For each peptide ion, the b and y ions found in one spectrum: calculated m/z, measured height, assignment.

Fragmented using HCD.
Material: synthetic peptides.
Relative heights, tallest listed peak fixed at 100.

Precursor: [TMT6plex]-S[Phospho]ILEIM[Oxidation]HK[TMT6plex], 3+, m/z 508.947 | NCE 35
513.335[100.0] [y2+];376.276[83.0] [y1+];257.171[72.0] [y2++];752.379[57.0] [b4+];623.337[28.0] [b3+];330.689[26.0] [y3++];865.463[19.0] [b5+];387.231[12.0] [y4++]
397.169[10.0] [b1+];660.370[9.0] [y3+];510.253[7.0] [b2+];451.752[4.0] [y5++];1012.499[4.0] [b6+];575.282[2.0] [b7++];773.454[2.0] [y4+];564.836[1.0] [y7++]

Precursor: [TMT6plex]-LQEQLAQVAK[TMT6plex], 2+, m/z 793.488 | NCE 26
447.313[100.0] [y2+];376.276[86.8] [y1+];343.254[67.5] [b1+];745.477[62.6] [y5+];471.313[53.0] [b2+];728.414[53.0] [b4+];600.355[51.8] [b3+];546.381[49.4] [y3+]
841.498[49.4] [b5+];674.440[42.2] [y4+];912.535[36.1] [b6+];1040.594[34.9] [b7+];858.561[28.9] [y6+];1139.662[27.7] [b8+];986.620[21.7] [y7+];1210.699[18.1] [b9+]
1243.721[18.1] [y9+];1115.662[16.9] [y8+]

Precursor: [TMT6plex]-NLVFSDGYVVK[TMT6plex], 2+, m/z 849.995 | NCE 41
344.213[100.0] [b1+];457.297[80.0] [b2+];376.276[59.0] [y1+];556.366[45.0] [b3+];475.344[27.0] [y2+];794.497[16.0] [y5+];905.493[14.0] [b6+];574.413[13.0] [y3+]
703.434[13.0] [b4+];962.514[12.0] [b7+];1125.578[7.0] [b8+];790.466[4.0] [b5+];996.556[4.0] [y7+];1143.625[4.0] [y8+];909.524[3.0] [y6+];1224.646[3.0] [b9+]
737.476[2.0] [y4+]

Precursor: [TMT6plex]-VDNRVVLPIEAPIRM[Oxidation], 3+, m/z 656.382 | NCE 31
444.266[100.0] [b2+];762.440[61.0] [y13++];682.909[53.0] [b10++];513.319[32.0] [b7++];718.427[28.0] [b11++];357.708[20.0] [b4++];603.328[18.0] [y5+];456.777[16.0] [b6++]
942.508[14.0] [y8+];618.387[12.0] [b9++];732.371[9.0] [y6+];823.496[9.0] [b13++];471.758[8.0] [y8++];166.053[7.0] [y1+];407.243[7.0] [b5++];329.239[6.0] [b1+]
561.845[6.0] [b8++];532.291[5.0] [y4+];766.954[5.0] [b12++];1025.630[4.0] [b7+];528.299[2.0] [y9++];819.953[2.0] [y14++];845.455[2.0] [y7+];1055.592[2.0] [y9+]
1154.660[2.0] [y10+];322.154[1.0] [y2+];558.308[1.0] [b3+];912.546[1.0] [b6+]

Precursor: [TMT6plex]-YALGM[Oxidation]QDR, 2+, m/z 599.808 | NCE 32
175.119[100.0] [y1+];393.234[35.7] [b1+];577.355[35.7] [b3+];464.271[28.6] [b2+];634.376[28.6] [b4+];1024.497[21.4] [b7+];781.412[14.3] [b5+];806.383[14.3] [y7+]

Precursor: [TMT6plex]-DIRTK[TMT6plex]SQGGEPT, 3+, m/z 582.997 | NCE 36
217.118[100.0] [y2+];345.197[73.5] [b1+];701.896[60.2] [y11++];765.936[42.9] [b10++];701.414[9.2] [b9++];307.695[4.1] [b3++];672.904[3.1] [b8++];120.066[2.0] [y1+]
458.281[2.0] [b2+];536.848[2.0] [b5++];644.393[1.0] [b7++];645.354[1.0] [y10++]

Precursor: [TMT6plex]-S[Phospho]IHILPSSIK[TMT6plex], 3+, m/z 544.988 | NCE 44
324.159[100.0] [b3++];376.276[67.0] [y1+];663.424[41.0] [y4+];760.477[40.0] [y5+];647.312[32.0] [b3+];576.392[28.0] [y3+];489.360[20.0] [y2+];397.169[15.0] [b1+]
380.701[5.0] [b4++];510.253[3.0] [b2+];873.561[3.0] [y6+]

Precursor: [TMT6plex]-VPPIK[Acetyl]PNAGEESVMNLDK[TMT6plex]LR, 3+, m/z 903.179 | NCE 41
329.239[100.0] [b1+];645.461[37.0] [y3+];175.119[21.0] [y1+];323.234[18.0] [y3++];951.501[18.0] [y15++];806.534[14.0] [b5+];636.428[13.0] [b4+];1118.655[12.0] [y7+]
1304.756[9.0] [y9+];426.291[8.0] [b2+];902.975[7.0] [y14++];987.615[6.0] [y6+];652.882[5.0] [y9++];845.953[5.0] [y13++];1901.995[5.0] [y15+];288.203[4.0] [y2+]
717.403[4.0] [y10++];760.488[4.0] [y4+];810.435[4.0] [y12++];873.572[4.0] [y5+];1217.724[4.0] [y8+];1433.798[4.0] [y10+];1619.862[4.0] [y12+];609.366[3.0] [y8++]
1690.900[3.0] [y13+]

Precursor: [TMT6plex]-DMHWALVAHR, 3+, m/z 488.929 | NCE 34
613.297[100.0] [b3+];476.238[74.0] [b2+];666.405[69.0] [y6+];345.197[55.0] [b1+];595.367[51.0] [y5+];175.119[44.0] [y1+];482.283[36.0] [y4+];435.710[34.0] [b5++]
400.192[27.0] [b4++];383.215[21.0] [y3+];852.484[21.0] [y7+];307.152[20.0] [b3++];312.178[7.0] [y2+];492.252[5.0] [b6++];870.413[3.0] [b5+];799.376[2.0] [b4+]
495.275[1.0] [y8++];983.497[1.0] [b6+]

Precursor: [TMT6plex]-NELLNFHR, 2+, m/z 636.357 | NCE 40
175.119[100.0] [y1+];813.467[65.0] [b5+];473.256[63.0] [b2+];586.340[54.0] [b3+];699.424[41.0] [b4+];344.213[28.0] [b1+];799.457[17.0] [y6+];960.535[17.0] [b6+]
312.178[15.0] [y2+];459.246[9.0] [y3+];686.373[9.0] [y5+];573.289[8.0] [y4+];928.500[6.0] [y7+];549.301[4.0] [b7++]

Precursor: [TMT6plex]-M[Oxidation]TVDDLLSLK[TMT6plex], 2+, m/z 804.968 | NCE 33
802.560[100.0] [y5+];376.276[82.0] [y1+];576.392[74.0] [y3+];917.587[57.0] [y6+];807.376[50.0] [b5+];1131.682[42.0] [y8+];1032.614[33.0] [y7+];1232.730[32.0] [y9+]
692.349[31.0] [b4+];489.360[30.0] [y2+];689.476[29.0] [y4+];377.206[26.0] [b1+];1033.544[19.0] [b7+];478.253[15.0] [b2+];577.322[15.0] [b3+];920.460[14.0] [b6+]
1120.576[12.0] [b8+];1233.660[6.0] [b9+]

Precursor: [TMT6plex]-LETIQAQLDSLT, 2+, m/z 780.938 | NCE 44
573.345[100.0] [b3+];686.429[73.0] [b4+];814.487[64.0] [b5+];472.297[32.0] [b2+];885.524[27.0] [b6+];343.254[13.0] [b1+];1013.583[13.0] [b7+];233.150[3.0] [y2+]
120.066[1.0] [y1+];1241.694[1.0] [b9+]